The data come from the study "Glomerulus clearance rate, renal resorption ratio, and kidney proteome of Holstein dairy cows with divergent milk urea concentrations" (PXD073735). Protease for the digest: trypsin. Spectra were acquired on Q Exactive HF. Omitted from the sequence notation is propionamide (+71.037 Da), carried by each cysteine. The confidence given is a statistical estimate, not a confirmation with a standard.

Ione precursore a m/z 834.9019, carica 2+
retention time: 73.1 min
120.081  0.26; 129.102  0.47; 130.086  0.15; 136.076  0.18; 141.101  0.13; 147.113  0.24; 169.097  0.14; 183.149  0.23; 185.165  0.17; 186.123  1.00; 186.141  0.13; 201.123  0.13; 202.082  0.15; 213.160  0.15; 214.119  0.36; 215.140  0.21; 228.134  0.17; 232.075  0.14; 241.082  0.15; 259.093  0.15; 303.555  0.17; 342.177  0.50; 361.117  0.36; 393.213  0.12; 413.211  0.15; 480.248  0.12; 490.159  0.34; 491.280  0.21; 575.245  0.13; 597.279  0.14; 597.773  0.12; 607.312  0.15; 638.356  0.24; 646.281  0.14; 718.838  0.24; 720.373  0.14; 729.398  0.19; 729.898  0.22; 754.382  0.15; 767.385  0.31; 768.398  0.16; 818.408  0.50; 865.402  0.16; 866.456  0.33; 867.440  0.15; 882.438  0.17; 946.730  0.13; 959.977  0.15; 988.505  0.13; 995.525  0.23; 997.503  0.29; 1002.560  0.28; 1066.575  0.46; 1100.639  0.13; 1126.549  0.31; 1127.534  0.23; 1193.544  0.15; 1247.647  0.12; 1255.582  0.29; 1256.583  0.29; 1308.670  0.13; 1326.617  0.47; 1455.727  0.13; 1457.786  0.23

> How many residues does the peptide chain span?
The peptide is 14 residues long.

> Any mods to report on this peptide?
Yep: oxidation on M12.

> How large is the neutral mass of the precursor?
1667.789 Da. Working: subtract the proton mass 1.00728 from the m/z, then multiply by 2.

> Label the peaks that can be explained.
y1 (147.113), y3 (393.213), y5 (607.312), y6 (754.382), y7 (882.438), y8 (995.525), b2 (232.075), b3 (361.117), b4 (490.159), y1-H2O (129.102), y1-NH3 (130.086), y9-CH4SO (1002.560), immonium F (120.081)

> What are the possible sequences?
{"CGEEIALQFVDM[Oxidation]VK": "99%"}